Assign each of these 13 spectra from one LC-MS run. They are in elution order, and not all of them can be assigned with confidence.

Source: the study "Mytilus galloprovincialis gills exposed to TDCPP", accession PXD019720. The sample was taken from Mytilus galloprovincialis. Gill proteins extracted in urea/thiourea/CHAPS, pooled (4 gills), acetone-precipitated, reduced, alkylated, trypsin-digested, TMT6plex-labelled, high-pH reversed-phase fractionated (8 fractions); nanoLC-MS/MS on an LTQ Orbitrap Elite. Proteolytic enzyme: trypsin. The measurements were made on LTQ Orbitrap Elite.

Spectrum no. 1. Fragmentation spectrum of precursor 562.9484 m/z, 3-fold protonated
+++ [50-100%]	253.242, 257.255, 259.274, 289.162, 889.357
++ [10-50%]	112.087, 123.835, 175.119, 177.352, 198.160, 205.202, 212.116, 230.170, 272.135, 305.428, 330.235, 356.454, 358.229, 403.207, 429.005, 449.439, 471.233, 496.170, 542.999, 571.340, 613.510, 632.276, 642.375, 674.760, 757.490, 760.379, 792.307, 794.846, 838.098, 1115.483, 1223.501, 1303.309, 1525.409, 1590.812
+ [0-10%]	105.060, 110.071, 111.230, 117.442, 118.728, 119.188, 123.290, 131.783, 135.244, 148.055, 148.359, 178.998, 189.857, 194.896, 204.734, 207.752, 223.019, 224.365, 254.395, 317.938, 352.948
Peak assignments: 112.09 (immonium R-NH3), 175.12 (y1+), 230.17 (cleaved tag), 272.14 (y2-NH3+), 289.16 (y2+), 330.24 (a1+), 358.23 (b1+), 571.34 (b3+), 632.28 (y5+), 642.38 (b4+), 792.31 (y6+), 889.36 (y7+)
Assignment: [TMT6plex]-QVNARPC[Carbamidomethyl]NNN[Deamidated]NR
Chance of being right: 0.50
Alternative assignments: [TMT6plex]-QVNARPC[Carbamidomethyl]NN[Deamidated]NNR (0.40); [TMT6plex]-QVNARPC[Carbamidomethyl]N[Deamidated]NNNR (0.10)
Organism: Mytilus galloprovincialis

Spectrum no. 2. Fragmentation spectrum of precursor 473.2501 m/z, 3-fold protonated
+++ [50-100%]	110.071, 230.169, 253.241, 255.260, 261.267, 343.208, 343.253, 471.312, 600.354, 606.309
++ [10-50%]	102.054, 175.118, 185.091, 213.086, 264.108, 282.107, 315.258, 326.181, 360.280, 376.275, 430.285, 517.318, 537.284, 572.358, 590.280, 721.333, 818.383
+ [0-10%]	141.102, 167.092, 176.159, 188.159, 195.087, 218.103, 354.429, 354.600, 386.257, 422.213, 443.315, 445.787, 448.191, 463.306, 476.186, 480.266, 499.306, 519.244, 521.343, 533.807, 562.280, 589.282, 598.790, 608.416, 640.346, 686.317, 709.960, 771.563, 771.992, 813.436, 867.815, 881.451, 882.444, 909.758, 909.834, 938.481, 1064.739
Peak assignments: 102.05 (immonium E), 110.07 (immonium H), 167.09 (int. GH-CO), 175.12 (y1+), 185.09 (int. PD-CO), 195.09 (int. GH), 213.09 (int. PD), 230.17 (cleaved tag), 264.11 (int. S[Dehydrated]GH), 282.11 (int. PDS[Dehydrated]), 315.26 (a1+), 326.18 (y3-NH3+), 343.21 (y3+), 343.25 (b1+), 443.32 (a2+), 471.31 (b2+), 476.19 (int. PDS[Dehydrated]GH), 480.27 (y4+), 537.28 (y5+), 572.36 (a3+), 589.28 (y6-NH3+), 600.35 (b3+), 606.31 (y6+), 721.33 (y7+), 818.38 (y8+), 881.45 (b6+), 938.48 (b7+)
Assignment: [TMT6plex]-LQEPDS[Dehydrated]GHPAR
Chance of being right: 0.90
Modifications: a TMT 6/10/11-plex tag on the N-terminus and dehydration on S6 | Residues the ladder does not order: P9-A10

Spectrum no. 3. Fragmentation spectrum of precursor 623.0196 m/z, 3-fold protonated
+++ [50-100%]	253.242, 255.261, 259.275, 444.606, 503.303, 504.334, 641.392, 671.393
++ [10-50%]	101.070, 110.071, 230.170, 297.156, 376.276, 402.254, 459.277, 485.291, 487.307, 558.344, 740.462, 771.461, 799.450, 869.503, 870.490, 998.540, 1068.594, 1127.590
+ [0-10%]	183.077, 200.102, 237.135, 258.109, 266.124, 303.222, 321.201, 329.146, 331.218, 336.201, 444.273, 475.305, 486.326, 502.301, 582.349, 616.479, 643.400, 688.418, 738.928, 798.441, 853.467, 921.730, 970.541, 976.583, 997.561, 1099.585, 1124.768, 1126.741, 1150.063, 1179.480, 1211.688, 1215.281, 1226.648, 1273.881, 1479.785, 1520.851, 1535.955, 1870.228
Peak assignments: nothing assigned
Assignment: unassigned

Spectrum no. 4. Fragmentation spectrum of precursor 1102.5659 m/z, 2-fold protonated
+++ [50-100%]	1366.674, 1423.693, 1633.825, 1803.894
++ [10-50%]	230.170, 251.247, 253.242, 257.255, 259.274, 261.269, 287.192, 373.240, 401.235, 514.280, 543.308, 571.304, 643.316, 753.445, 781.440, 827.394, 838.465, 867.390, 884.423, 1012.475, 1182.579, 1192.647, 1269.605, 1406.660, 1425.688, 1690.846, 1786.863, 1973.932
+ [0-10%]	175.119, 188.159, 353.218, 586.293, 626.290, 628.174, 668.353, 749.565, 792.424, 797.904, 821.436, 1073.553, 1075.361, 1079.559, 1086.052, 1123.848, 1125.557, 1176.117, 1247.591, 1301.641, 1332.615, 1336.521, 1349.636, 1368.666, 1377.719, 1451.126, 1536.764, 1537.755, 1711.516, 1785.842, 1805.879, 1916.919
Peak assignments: 175.12 (y1+), 230.17 (cleaved tag), 287.19 (b1+), 373.24 (a2+), 401.24 (b2+), 514.28 (b3+), 543.31 (a4+), 571.30 (b4+), 586.29 (y5+), 626.29 (y6-NH3+), 643.32 (y6+), 668.35 (b5+), 753.45 (a6+), 781.44 (b6+), 821.44 (b7-NH3+), 827.39 (y8+), 838.47 (b7+), 867.39 (y9-NH3+), 884.42 (y9+), 1012.48 (y10+), 1079.56 (b10+), 1125.56 (y11+), 1182.58 (y12+), 1192.65 (b11+), 1269.61 (y13+), 1349.64 (y14-NH3+), 1366.67 (y14+), 1377.72 (b13+), 1406.66 (y15-NH3+), 1423.69 (y15+), 1536.76 (y16+), 1537.76 (y16+ M+1), 1633.83 (y17+), 1690.85 (y18+), 1786.86 (y19-NH3+), 1803.89 (y19+)
Assignment: [TMT6plex]-GNP[Oxidation]GPIGPSGIQGPSGPQGER
Chance of being right: 0.90
Modifications: a TMT 6/10/11-plex tag on the N-terminus and oxidation on P3 | Organism: Mytilus galloprovincialis | Residues the ladder does not order: P14-S15, P17-E20

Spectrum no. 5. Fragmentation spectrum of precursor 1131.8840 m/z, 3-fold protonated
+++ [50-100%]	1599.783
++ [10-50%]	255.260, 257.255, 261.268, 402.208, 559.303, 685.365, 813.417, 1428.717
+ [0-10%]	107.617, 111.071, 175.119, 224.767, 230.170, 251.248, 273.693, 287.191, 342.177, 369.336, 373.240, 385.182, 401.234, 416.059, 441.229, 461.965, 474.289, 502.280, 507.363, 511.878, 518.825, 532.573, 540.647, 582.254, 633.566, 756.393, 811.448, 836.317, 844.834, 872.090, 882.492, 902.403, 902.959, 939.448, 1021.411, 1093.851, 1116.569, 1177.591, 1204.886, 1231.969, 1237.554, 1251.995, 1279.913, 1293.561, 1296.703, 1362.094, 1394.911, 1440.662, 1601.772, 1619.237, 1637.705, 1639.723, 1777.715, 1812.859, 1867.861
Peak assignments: 175.12 (y1+), 230.17 (cleaved tag), 287.19 (b1+), 373.24 (a2+), 385.18 (y4-NH3+), 401.23 (b2+), 402.21 (y4+), 474.29 (a3+), 502.28 (b3+), 559.30 (b4+), 685.37 (y7+), 756.39 (y8+), 813.42 (y9+), 1116.57 (y12+), 1428.72 (y16+), 1599.78 (y18+)
Assignment: [TMT6plex]-GNTGPP[Oxidation]GATGEAGGRGPDGNP[Oxidation]GAAGFVGAP[Oxidation]GIP[Oxidation]GGR
Chance of being right: 0.35

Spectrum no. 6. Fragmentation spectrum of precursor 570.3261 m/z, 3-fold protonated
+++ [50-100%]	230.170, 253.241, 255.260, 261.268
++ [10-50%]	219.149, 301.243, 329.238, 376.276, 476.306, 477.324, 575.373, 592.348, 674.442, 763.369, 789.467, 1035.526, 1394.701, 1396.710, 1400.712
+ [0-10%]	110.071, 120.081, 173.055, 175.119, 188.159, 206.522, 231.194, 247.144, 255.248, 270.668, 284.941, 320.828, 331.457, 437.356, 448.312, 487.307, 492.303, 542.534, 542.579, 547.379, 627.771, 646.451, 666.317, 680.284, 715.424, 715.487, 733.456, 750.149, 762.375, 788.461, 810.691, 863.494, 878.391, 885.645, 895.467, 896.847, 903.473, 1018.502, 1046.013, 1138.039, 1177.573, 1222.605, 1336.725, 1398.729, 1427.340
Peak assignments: 120.08 (immonium F), 230.17 (cleaved tag), 301.24 (a1+), 329.24 (b1+), 376.28 (y1+), 448.31 (a2+), 476.31 (b2+), 477.32 (y2+), 547.38 (a3+), 575.37 (b3+), 592.35 (y3+), 646.45 (a4+), 674.44 (b4+), 789.47 (b5+), 903.47 (y6-NH3+), 1018.50 (y7-NH3+), 1035.53 (y7+)
Assignment: [TMT6plex]-VFVVN[Deamidated]GDRDTK[TMT6plex]
Chance of being right: 0.90
Modifications: a TMT 6/10/11-plex tag on the N-terminus, deamidation on N5 and a TMT 6/10/11-plex tag on K11 | Organism: Mytilus galloprovincialis | Residues the ladder does not order: G6-R8

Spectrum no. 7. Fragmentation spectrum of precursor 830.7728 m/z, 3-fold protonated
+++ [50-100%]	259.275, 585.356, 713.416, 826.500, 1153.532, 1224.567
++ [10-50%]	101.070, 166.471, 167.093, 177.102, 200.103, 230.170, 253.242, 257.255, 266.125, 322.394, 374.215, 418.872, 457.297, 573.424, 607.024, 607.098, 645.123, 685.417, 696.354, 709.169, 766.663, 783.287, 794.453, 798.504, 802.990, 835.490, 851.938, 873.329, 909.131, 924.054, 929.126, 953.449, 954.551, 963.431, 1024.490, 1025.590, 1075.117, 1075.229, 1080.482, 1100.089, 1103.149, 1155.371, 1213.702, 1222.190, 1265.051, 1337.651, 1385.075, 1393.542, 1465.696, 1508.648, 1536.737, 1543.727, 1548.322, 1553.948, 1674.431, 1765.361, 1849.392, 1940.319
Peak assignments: 101.07 (immonium Q), 200.10 (int. QA), 230.17 (cleaved tag), 266.13 (int. H[Carbamidomethyl]A), 374.22 (y3+), 457.30 (b2+), 585.36 (b3+), 685.42 (a4+), 696.35 (y5+), 713.42 (b4+), 798.50 (a5+), 826.50 (b5+), 953.45 (y7+), 954.55 (b6+), 1024.49 (y8+), 1025.59 (b7+), 1153.53 (y9+), 1224.57 (y10+), 1337.65 (y11+), 1465.70 (y12+), 1536.74 (y13+)
Assignment: [TMT6plex]-QVQQLQAQLAEAEQQH[Carbamidomethyl]AQR
Chance of being right: 0.75

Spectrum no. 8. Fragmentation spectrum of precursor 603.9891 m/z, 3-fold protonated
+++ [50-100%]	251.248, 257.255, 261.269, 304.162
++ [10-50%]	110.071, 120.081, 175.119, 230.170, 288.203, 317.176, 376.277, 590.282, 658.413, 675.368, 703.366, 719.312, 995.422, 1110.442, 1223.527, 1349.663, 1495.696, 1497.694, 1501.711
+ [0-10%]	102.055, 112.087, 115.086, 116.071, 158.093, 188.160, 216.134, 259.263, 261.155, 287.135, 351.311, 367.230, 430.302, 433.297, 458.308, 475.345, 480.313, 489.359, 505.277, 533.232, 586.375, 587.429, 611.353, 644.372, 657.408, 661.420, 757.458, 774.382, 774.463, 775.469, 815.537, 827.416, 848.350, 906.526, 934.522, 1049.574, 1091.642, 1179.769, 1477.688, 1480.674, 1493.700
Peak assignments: nothing assigned
Assignment: unassigned

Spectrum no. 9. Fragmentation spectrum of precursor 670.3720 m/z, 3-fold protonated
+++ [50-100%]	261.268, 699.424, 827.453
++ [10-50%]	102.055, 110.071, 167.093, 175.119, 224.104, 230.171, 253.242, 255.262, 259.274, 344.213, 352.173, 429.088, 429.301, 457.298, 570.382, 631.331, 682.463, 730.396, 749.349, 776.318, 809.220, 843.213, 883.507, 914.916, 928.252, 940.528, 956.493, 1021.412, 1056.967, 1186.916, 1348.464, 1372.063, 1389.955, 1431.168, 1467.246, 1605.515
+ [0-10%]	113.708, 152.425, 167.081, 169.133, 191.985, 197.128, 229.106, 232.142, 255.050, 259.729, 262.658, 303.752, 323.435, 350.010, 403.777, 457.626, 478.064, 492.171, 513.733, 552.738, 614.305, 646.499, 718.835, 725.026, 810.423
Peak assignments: 102.06 (immonium E), 110.07 (immonium H), 169.13 (int. PV-CO), 175.12 (y1+), 197.13 (int. PV), 230.17 (cleaved tag), 344.21 (b1+), 352.17 (y2-NH3+), 429.30 (a2+), 457.30 (b2+), 570.38 (b3+), 614.31 (y4-NH3+), 631.33 (y4+), 699.42 (b4+), 730.40 (y5+), 810.42 (y6-NH3+), 827.45 (y6+), 883.51 (b6+), 940.53 (b7+), 956.49 (y7+)
Assignment: [TMT6plex]-NLLEPSGLEPVYVH[Carbamidomethyl]R
Chance of being right: 0.75

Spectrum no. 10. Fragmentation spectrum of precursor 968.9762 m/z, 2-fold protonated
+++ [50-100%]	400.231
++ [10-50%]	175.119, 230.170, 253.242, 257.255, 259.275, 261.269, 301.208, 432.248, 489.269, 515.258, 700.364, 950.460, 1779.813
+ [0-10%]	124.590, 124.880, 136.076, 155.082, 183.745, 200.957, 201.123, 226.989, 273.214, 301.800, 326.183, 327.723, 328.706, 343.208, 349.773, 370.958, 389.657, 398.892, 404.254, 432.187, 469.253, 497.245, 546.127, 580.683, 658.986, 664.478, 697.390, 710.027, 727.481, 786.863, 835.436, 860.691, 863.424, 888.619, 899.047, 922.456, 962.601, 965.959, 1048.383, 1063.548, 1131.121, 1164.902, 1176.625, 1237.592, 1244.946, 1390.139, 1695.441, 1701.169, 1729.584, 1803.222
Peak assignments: 136.08 (immonium Y), 155.08 (int. GP), 175.12 (y1+), 201.12 (int. SI), 230.17 (cleaved tag), 273.21 (a1+), 301.21 (b1+), 326.18 (y3-NH3+), 343.21 (y3+), 400.23 (y4+), 404.25 (a2+), 432.19 (int. GPNY), 432.25 (b2+), 489.27 (b3+), 515.26 (y5+), 700.36 (b5+), 835.44 (a6+), 863.42 (b6+), 950.46 (b7+), 1063.55 (b8+), 1176.63 (b9+), 1237.59 (y11+)
Assignment: [TMT6plex]-AMGPNYSIIMDN[Deamidated]GPAR
Chance of being right: 0.90
Modifications: a TMT 6/10/11-plex tag on the N-terminus and deamidation on N12 | Organism: Mytilus galloprovincialis | Residues the ladder does not order: P4-N5, M10-D11, P14-A15

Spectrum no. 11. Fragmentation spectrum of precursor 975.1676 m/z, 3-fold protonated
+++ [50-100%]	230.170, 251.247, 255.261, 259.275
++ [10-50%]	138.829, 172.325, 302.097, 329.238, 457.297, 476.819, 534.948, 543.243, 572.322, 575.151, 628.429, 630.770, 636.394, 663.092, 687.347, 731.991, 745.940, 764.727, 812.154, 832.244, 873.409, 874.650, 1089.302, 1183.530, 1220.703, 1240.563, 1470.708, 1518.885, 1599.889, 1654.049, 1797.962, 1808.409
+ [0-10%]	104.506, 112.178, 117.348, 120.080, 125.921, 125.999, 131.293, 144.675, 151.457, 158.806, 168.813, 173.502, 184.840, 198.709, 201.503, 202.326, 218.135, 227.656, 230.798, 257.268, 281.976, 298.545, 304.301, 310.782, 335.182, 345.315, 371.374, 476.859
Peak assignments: 120.08 (immonium F), 230.17 (cleaved tag), 329.24 (b1+), 457.30 (b2+), 572.32 (b3+), 636.39 (y3+), 687.35 (b4+), 873.41 (b6+), 1183.53 (b8+), 1240.56 (b9+)
Assignment: [TMT6plex]-VQN[Deamidated]DADFYGPTFSEK[TMT6plex]EPYK[TMT6plex]
Chance of being right: 0.75

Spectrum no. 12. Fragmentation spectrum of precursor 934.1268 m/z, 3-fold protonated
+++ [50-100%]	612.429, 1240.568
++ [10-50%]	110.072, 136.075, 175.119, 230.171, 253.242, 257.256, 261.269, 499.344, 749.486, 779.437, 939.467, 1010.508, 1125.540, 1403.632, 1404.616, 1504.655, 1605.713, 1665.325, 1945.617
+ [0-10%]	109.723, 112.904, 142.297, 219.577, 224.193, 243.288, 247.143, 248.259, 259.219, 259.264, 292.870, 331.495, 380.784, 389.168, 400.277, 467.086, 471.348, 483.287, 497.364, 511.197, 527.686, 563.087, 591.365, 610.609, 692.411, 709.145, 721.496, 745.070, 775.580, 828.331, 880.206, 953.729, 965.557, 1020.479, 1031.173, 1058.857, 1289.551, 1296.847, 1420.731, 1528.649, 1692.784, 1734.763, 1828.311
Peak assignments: 110.07 (immonium H), 136.08 (immonium Y), 175.12 (y1+), 230.17 (cleaved tag), 247.14 (int. FV), 400.28 (b2+), 471.35 (a3+), 483.29 (b7++), 499.34 (b3+), 591.37 (y5+), 612.43 (b4+), 692.41 (y6+), 721.50 (a5+), 749.49 (b5+), 779.44 (y7+), 939.47 (y8+), 965.56 (b7+), 1010.51 (y9+), 1125.54 (y10+), 1240.57 (y11+), 1403.63 (y12+), 1504.66 (y13+), 1605.71 (y14+), 1734.76 (y15+)
Assignment: [TMT6plex]-IGVLHTDTETTYDDAC[Carbamidomethyl]STGFVIR
Chance of being right: 0.75

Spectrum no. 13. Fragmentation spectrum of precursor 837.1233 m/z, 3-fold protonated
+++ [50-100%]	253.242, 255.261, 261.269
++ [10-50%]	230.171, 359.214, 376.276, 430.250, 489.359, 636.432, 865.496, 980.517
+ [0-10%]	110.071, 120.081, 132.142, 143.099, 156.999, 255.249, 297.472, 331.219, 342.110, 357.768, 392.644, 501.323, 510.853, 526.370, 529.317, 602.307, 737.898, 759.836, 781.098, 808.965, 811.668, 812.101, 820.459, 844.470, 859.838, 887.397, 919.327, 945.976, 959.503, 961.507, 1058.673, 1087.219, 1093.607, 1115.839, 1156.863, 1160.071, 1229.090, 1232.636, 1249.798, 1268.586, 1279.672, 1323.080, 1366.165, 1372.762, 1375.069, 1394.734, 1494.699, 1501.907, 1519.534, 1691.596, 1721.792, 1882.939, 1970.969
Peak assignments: 120.08 (immonium F), 230.17 (cleaved tag), 331.22 (a1+), 359.21 (b1+), 376.28 (y1+), 430.25 (b2+), 489.36 (y2+), 501.32 (a3+), 529.32 (b3+), 636.43 (y3+), 865.50 (y5+), 980.52 (y6+), 1093.61 (y7+), 1279.67 (y8+)
Assignment: [TMT6plex]-EAVK[TMT6plex]DDNWLN[Deamidated]NDFIK[TMT6plex]
Chance of being right: 0.98
Modifications: a TMT 6/10/11-plex tag on the N-terminus, a TMT 6/10/11-plex tag on K4, deamidation on N10 and a TMT 6/10/11-plex tag on K15 | Organism: Mytilus galloprovincialis | Residues the ladder does not order: K4-N7, N11-D12